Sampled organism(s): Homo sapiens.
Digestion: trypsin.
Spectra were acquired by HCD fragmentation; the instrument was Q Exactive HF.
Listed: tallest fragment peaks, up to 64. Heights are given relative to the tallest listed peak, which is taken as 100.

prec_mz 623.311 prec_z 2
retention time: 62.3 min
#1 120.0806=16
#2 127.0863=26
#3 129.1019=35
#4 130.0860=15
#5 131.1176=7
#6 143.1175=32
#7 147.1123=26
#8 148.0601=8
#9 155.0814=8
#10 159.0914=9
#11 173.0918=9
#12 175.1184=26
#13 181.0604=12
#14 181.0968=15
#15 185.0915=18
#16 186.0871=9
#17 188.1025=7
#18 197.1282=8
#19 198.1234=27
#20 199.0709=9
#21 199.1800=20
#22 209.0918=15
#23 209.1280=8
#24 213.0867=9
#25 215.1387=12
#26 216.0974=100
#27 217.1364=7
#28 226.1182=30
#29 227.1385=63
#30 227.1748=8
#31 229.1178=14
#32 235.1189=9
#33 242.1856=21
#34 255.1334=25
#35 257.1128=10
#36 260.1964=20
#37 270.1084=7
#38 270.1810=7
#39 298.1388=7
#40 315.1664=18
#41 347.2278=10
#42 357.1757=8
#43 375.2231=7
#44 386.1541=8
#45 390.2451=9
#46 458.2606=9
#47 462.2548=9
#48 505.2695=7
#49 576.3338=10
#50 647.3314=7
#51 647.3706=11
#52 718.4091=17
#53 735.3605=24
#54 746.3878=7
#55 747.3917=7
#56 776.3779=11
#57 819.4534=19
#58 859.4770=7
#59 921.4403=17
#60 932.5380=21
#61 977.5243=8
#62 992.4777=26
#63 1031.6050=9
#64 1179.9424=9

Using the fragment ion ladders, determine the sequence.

Given a precursor m/z of 623.311 and a charge of 2+, the neutral mass equals 1244.607 Da.

y series | from C-terminus | start H2O + H+ (19.018):
y1 147.1123: +128.0945 = K
y2 260.1964: +113.0841 = L/I
y3 375.2231: +115.0267 = D
y4 462.2548: +87.0317 = S
y6 647.3314: +185.0766 = tentatively A + N, or G + Q, order unknown
y7 776.3779: +129.0465 = E
From the last y ion to the whole peptide (MH+): 469.24 = a gap (residues unknown)

b series (read from the N-terminus; start 1.007, a proton):
b 155.0814: +154.0741 = tentatively G + P, order unknown
b 226.1182: +71.0368 = A

Between the cleavages of b 226.1182 and y 776.3779, by the precursor mass: 244.13 = tentatively F + P, or L/I + M, order unknown

These singly charged ions give only part of the sequence: [gap 154.0741]A[gap 244.13]E[gap 185.0766]SDLK. Mass does not tell L from I, so L stands for either.

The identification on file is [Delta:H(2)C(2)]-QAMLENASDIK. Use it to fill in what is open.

[Delta:H(2)C(2)]-Q accounts for the 154.0741 gap (calc. 154.074).
ML accounts for the 244.13 gap (calc. 244.125).
NA accounts for the 185.0766 gap (calc. 185.080).
Peptide mass: 1244.607 Da (calculated).

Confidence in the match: fairly confident
Peak annotations:
m/z 127.0863: a1
m/z 129.1019: y1-18
m/z 130.0860: y1-17
m/z 147.1123: y1
m/z 155.0814: b1
m/z 198.1234: a2
m/z 209.0918: b2-17
m/z 226.1182: b2
m/z 242.1856: y2-18
m/z 260.1964: y2
m/z 315.1664: y6-18^2+
m/z 357.1757: int. LEN
m/z 375.2231: y3
m/z 462.2548: y4
m/z 647.3314: y6
m/z 776.3779: y7